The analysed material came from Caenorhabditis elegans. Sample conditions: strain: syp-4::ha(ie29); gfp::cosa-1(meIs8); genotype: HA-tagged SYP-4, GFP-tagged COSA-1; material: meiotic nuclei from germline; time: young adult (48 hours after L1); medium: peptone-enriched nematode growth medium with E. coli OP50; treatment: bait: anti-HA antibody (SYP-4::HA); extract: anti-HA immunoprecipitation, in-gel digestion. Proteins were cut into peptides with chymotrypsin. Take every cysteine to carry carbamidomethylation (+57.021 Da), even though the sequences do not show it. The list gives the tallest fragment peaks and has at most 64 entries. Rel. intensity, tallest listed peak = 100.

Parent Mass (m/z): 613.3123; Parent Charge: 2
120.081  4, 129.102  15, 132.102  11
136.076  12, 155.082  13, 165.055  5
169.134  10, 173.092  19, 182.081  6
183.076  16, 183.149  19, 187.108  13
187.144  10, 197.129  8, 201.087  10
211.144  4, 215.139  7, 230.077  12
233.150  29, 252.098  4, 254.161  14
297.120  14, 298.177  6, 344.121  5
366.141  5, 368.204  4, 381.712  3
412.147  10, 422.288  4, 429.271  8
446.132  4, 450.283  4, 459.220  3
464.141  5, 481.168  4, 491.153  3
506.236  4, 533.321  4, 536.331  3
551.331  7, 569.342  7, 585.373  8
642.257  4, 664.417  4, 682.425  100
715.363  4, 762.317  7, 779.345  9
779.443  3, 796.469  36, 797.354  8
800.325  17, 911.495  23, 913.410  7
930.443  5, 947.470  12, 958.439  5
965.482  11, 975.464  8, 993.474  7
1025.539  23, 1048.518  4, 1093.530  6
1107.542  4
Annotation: y1 +I = 132.102 | y2 +T = 233.150 | y4 +PV = 429.271 | y5 +R = 585.373 | y6 +P = 682.425 | y7 +N = 796.469 | y8 +D = 911.495 | y9 +N = 1025.539 | b2 +EA = 201.087 | b7 = 797.354 | b9 +PV = 993.474 | y2-18 = 215.139 | y6-18 = 664.417 | y7-17 = 779.443 | b2-18 = 183.076 | b3-18 = 297.120 | b4-18 = 412.147 | b7-18 = 779.345 | b9-18 = 975.464 | a2 = 173.092 | a9 = 965.482 | int(PV-28) = 169.134 | int(PV) = 197.129 | int(ND) = 230.077 | int(PR) = 254.161 | int(PVT) = 298.177 | int(NDN) = 344.121 | int(NPR) = 368.204 | int(PRPV) = 450.283 | int(PRPVT) = 551.331
Possible identities:
1. EANDNPRPVTI (prob. 0.99)
Modified residues: none
Calculated monoisotopic mass: 1224.6099 Da
Precursor error: +0.1 ppm
Share of listed intensity explained: 65%
Protein's organism: Caenorhabditis elegans
Precursor neutral mass: 1224.610 Da
Order not fixed by the main ion series: E1-A2, P8-V9